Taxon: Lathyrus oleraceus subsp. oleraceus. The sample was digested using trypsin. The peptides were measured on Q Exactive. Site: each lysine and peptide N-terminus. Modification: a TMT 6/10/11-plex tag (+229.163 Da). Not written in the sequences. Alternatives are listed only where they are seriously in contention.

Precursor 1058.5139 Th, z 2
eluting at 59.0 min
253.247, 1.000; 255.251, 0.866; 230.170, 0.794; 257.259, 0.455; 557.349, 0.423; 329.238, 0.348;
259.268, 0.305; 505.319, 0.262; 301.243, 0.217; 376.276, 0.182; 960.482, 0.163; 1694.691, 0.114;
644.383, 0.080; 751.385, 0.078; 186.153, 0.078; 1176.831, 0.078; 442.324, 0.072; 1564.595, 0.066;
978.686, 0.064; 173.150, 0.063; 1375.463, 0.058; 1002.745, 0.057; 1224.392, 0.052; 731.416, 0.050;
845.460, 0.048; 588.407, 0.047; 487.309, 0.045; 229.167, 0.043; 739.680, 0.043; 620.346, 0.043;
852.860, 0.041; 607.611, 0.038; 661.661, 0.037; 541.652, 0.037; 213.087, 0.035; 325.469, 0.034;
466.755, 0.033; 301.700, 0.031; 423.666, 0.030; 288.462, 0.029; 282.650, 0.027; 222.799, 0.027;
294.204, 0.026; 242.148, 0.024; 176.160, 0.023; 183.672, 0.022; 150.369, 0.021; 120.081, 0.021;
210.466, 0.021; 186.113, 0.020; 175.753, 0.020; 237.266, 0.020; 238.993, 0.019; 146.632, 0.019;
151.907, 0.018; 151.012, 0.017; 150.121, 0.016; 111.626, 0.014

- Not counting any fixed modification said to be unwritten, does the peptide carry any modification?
  No modifications to list.

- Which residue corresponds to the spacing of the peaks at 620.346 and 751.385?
  The distance between the peaks is 131.039, which fits the residue mass of methionine (M), 131.040.

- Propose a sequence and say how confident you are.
  * VLDSSNDFEEMDEK 0.99

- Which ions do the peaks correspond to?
  230.170 (cleaved tag); 557.349 (b3); 329.238 (b1); 505.319 (y2); 301.243 (a1); 376.276 (y1); 960.482 (b7); 644.383 (b4); 751.385 (y4); 442.324 (b2); 731.416 (b5); 845.460 (b6); 487.309 (y2-H2O); 620.346 (y3); 120.081 (F immonium)

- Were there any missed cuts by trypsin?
  Zero.